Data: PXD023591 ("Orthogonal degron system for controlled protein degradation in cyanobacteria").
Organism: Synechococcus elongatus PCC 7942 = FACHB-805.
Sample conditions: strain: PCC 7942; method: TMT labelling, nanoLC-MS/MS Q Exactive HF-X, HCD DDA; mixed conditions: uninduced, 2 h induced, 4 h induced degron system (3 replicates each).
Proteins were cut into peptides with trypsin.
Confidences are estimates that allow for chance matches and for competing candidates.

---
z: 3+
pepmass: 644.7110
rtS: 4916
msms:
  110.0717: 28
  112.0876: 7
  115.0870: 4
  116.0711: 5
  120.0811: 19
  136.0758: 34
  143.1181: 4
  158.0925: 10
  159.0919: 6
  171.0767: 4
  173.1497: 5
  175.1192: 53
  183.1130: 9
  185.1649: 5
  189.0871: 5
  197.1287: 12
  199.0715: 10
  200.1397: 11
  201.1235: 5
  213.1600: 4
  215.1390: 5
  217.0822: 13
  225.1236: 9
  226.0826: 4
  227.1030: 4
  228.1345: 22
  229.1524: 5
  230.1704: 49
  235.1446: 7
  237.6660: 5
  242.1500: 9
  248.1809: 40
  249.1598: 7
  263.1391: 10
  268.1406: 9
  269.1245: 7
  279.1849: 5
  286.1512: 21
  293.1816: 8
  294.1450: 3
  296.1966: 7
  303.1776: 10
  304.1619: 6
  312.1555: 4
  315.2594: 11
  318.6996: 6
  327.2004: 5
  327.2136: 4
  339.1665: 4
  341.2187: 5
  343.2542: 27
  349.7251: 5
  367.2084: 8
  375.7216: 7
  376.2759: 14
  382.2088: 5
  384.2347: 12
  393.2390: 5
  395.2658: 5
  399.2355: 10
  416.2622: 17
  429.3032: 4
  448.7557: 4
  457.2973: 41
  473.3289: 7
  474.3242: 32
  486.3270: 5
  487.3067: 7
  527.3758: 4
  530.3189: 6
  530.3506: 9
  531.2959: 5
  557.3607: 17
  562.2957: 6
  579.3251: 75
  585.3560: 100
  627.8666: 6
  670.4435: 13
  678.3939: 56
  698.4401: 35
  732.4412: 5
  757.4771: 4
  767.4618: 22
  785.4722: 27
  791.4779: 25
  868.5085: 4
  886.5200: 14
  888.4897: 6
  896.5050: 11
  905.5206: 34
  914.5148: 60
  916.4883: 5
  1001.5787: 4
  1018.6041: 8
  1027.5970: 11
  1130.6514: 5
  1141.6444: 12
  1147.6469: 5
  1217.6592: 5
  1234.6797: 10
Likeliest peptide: [+229.1629]-INQLSELNLVYLQR - 99%
Modified residues: a TMT 6/10/11-plex tag on the N-terminus | Chemical formula: C84[13C]4H147N22[15N]O25 | Precursor mass error: +3.6 ppm | From protein: Heat shock protein DnaJ-like (Synpcc7942_0812, Q31Q25) | Order not shown by the fragments: none
Fragment matches:
b3: 585.36
y4: 579.33
b6: 914.51
y5: 678.39
y1: 175.12
tag ion: 230.17
b2: 457.30
b4: 698.44
y7: 905.52
immonium Y: 136.08
b1: 343.25
b5: 785.47
y6: 791.48
b5-H2O: 767.46
int. LN: 228.13
y2-NH3: 286.15
a3: 557.36
y3: 416.26
a6: 886.52
a4: 670.44
int. SE: 217.08
b8: 1141.64
b6-H2O: 896.51
int. LN-CO: 200.14
a1: 315.26
b7: 1027.60
y2: 303.18
int. VY: 263.14
y3-NH3: 399.24
int. SE-H2O: 199.07
y10: 1234.68
y1-NH3: 158.09
int. QL: 242.15
int. LS-H2O: 183.11
y8: 1018.60
int. VY-CO: 235.14
immonium R-NH3: 112.09
y7-NH3: 888.49
y4-NH3: 562.30
int. LS: 201.12
int. LV-CO: 185.16
int. NLV: 327.20
int. SE-CO: 189.09
y10-NH3: 1217.66
int. LNL: 341.22
y9: 1147.65
a5: 757.48
y8-NH3: 1001.58
int. LV: 213.16
a2: 429.30